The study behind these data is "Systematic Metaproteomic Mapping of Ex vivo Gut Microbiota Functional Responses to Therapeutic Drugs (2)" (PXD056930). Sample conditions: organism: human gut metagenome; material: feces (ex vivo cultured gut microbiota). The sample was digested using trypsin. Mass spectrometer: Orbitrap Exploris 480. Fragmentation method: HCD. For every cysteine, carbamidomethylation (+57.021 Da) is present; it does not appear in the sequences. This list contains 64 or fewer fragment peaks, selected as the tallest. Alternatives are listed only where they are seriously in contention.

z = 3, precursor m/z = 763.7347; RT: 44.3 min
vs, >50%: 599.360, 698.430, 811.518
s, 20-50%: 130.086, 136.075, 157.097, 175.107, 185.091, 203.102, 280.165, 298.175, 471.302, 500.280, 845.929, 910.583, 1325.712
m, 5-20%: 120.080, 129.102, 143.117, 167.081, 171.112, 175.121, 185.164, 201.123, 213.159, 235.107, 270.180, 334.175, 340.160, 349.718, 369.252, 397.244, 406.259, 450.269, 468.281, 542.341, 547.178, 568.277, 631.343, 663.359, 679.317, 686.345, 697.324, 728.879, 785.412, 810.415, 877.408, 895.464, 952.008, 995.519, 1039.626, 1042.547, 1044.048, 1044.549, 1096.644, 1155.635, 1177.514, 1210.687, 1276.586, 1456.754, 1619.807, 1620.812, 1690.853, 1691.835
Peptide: TTPSIVAYMDNGEVLVGAPAKR [0.99]
Elemental formula: C100H165N27O32S
Calculated monoisotopic mass: 2288.1835 Da
Error: -0.5 ppm
Bonds covered: 18 of 21
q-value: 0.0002
Precursor neutral mass: 2288.182 Da
Residues whose order the peaks leave open: P19-K21
Annotation: 175.12 y1 | 471.30 y4 | 542.34 y5 | 599.36 y6 | 698.43 y7 | 349.72 y7++ | 811.52 y8 | 406.26 y8++ | 910.58 y9 | 1039.63 y10 | 1096.64 y11 | 1210.69 y12 | 1325.71 y13 | 663.36 y13++ | 1456.75 y14 | 728.88 y14++ | 1619.81 y15 | 810.42 y15++ | 845.93 y16++ | 895.46 y17++ | 952.01 y18++ | 995.52 y19++ | 1044.05 y20++ | 203.10 b2 | 185.09 b2-H2O | 175.11 a2 | 129.10 VG-CO internal | 143.12 VA-CO internal | 157.10 VG internal | 171.11 VA internal | 185.16 IV-CO internal | 201.12 SI internal | 213.16 IV internal | 235.11 AY internal | 270.18 LVG internal | 280.17 PSI-H2O internal | 298.18 PSI internal | 334.18 VAY internal | 397.24 PSIV internal | 468.28 PSIVA internal | 631.34 PSIVAY internal | 136.08 imm(Y) | 1044.55 y20++ 13C | 1620.81 y15 13C